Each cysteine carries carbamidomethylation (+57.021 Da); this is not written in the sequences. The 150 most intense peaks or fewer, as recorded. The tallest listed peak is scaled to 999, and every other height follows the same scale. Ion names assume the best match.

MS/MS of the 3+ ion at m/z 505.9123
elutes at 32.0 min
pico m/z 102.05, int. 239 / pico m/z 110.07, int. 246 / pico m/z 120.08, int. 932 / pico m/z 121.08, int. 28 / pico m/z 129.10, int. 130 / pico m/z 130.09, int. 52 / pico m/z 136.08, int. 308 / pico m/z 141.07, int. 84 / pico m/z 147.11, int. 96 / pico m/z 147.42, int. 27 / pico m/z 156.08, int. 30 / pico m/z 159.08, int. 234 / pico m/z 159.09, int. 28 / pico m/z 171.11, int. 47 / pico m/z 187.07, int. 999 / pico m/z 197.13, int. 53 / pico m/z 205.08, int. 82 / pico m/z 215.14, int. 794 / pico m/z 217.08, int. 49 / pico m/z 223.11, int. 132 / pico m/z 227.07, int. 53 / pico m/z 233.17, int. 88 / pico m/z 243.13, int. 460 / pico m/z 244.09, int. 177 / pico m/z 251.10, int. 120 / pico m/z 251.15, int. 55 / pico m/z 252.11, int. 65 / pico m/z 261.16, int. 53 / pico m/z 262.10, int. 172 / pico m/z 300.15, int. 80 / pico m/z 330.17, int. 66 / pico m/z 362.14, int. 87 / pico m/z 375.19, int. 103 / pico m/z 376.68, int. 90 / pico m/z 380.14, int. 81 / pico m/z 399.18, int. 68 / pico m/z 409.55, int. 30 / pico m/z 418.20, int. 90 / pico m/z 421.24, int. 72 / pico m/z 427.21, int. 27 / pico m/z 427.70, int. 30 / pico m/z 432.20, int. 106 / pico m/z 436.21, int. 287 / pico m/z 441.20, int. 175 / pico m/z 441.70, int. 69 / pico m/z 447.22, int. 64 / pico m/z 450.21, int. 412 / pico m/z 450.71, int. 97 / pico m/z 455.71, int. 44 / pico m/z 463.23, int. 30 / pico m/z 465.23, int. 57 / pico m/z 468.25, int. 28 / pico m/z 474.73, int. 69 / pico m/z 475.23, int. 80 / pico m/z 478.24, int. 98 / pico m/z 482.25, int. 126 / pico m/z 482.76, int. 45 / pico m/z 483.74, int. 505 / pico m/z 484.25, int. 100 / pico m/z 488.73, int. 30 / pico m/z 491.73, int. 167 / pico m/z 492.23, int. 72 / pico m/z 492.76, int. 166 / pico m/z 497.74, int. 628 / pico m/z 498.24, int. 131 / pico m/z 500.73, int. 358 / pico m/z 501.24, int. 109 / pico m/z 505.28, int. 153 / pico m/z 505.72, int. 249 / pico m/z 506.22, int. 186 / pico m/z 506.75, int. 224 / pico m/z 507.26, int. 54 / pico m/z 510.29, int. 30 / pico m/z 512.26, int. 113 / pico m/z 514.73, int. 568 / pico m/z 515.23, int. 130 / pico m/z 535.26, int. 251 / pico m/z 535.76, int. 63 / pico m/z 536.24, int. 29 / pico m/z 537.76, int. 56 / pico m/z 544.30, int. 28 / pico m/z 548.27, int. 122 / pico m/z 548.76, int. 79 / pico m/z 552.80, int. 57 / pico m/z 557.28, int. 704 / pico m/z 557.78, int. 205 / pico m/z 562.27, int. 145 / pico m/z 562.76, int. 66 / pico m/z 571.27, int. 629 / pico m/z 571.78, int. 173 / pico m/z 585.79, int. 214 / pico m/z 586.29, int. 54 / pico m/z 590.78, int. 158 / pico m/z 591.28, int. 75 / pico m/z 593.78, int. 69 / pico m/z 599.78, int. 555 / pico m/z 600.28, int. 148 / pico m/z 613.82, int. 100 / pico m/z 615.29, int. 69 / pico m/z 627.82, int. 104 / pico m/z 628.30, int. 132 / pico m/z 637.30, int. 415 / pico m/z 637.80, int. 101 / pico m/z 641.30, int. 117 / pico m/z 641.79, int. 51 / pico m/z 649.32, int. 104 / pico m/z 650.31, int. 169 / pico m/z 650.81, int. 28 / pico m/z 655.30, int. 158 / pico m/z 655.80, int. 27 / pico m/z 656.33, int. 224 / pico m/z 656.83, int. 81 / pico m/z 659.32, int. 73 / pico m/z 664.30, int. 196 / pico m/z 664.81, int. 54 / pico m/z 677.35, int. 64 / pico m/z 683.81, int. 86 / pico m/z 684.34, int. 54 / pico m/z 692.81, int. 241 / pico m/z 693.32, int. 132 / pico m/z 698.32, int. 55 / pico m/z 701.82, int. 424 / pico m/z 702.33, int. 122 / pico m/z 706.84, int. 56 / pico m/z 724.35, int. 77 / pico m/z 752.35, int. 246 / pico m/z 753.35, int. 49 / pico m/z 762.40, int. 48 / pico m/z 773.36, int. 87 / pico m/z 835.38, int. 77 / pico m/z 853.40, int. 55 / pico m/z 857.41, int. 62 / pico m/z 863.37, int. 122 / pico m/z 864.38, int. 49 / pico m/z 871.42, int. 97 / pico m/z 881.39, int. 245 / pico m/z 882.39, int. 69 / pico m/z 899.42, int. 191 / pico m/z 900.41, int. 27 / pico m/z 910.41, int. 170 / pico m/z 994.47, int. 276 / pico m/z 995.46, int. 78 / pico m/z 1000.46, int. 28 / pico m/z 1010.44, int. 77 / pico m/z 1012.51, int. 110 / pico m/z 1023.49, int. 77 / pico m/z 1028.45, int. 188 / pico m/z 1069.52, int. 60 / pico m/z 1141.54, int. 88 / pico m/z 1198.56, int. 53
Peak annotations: 102.05 [Imm-E], 110.07 [Imm-H], 120.08 [Imm-F], 121.08 [Imm-F+i], 136.08 [Imm-Y], 171.11 [internal-IG], 187.07 [y2-H2O], 205.08 [y2], 215.14 [a2], 217.08 [internal-ES], 223.11 [internal-SY-CO], 233.17 [internal-FI-CO], 243.13 [b2], 244.09 [y3-H2O], 251.10 [internal-SY], 251.15 [internal-LH], 252.11 [internal-HN], 261.16 [internal-FI], 262.10 [y3], 300.15 [internal-IGE], 330.17 [b3], 362.14 [internal-ESY-H2O], 375.19 [y4], 380.14 [internal-ESY], 399.18 [internal-NHF], 447.22 [internal-FIGE], 455.71 [y8^2], 488.73 [b8-H2O^2], 497.74 [b8^2], 498.24 [b8^2+i], 501.24 [internal-SYLH], 512.26 [y9^2], 536.24 [internal-HNHF], 562.27 [b9-H2O^2], 562.76 [b9-NH3^2], 571.27 [b9^2], 571.78 [b9^2+i], 593.78 [y10^2], 627.82 [b10^2], 628.30 [y11-H2O^2], 637.30 [y11^2], 637.80 [y11^2+i], 641.30 [y6-H2O], 656.33 [b11^2], 656.83 [b11^2+i], 659.32 [y6], 692.81 [y12-H2O^2], 693.32 [y12-H2O^2+i], 701.82 [y12^2], 702.33 [y12^2+i], 773.36 [y7], 857.41 [b7], 910.41 [y8], 994.47 [b8], 995.46 [b8+i], 1023.49 [y9], 1141.54 [b9]
Sequences that fit:
1) IESYLHNHFIGEG (0.99)
Modifications: none
Calculated monoisotopic mass: 1514.7154 Da
Mass error: -0.2 ppm
Intensity explained: 48%
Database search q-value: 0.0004
Precursor neutral mass: 1514.715 Da
Order not shown by the fragments: E12-G13

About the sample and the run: Synthetic tryptic peptide pools, 1 h LC gradient, Orbitrap Fusion Lumos, DDA with HCD, ion trap CID, ETD fragmentation methods. Sample details: run type: standard; material: synthetic tryptic peptide pool. Frag. method: HCD. Material: synthetic peptides.